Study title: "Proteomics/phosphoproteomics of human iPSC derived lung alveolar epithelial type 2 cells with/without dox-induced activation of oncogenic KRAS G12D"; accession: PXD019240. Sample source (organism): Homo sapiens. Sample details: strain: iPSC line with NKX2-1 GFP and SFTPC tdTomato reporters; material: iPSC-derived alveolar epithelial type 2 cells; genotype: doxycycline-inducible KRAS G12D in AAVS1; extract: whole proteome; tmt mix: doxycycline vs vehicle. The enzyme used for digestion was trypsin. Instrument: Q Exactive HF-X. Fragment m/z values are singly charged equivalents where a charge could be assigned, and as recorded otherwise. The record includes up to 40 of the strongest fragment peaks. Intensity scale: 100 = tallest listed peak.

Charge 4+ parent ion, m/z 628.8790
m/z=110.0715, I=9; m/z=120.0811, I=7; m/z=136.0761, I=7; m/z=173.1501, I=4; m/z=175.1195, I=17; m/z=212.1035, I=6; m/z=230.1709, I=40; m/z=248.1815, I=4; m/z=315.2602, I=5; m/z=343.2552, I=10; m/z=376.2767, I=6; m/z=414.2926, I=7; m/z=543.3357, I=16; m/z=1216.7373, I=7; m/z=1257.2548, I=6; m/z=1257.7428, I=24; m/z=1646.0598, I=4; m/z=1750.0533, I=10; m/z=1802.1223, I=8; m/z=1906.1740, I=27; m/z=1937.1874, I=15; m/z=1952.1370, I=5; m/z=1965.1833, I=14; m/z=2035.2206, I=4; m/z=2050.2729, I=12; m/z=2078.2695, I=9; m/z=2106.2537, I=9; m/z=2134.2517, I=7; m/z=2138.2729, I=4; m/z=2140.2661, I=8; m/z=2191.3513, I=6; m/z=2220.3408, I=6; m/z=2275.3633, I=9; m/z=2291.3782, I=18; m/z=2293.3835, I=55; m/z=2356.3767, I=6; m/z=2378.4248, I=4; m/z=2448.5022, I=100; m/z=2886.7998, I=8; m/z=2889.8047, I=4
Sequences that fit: {"(tmt)-LAEPYGK(tmt)IK(tmt)NYILM(ox)R": 0.99}
Modified residues: a TMT 6/10/11-plex tag on the N-terminus, a TMT 6/10/11-plex tag on K7, a TMT 6/10/11-plex tag on K9 and oxidation on M14
Chemical formula: C108[13C]12H197N24[15N]3O28S
Monoisotopic mass: 2511.4856 Da
Precursor error: +0.5 ppm
Intensity explained: 40%
Organism: Homo sapiens
Annotation:
230.17,intact tag
1906.17,y12-CH4SO
175.12,y1
543.34,b3
1937.19,a11
1965.18,b11
2050.27,a12
343.26,b1
2106.25,y14-CH4SO
2078.27,b12
1802.12,b10
136.08,immonium Y
414.29,b2
2191.35,b13
315.26,a1
2035.22,y13-CH4SO
1646.06,y10-CH4SO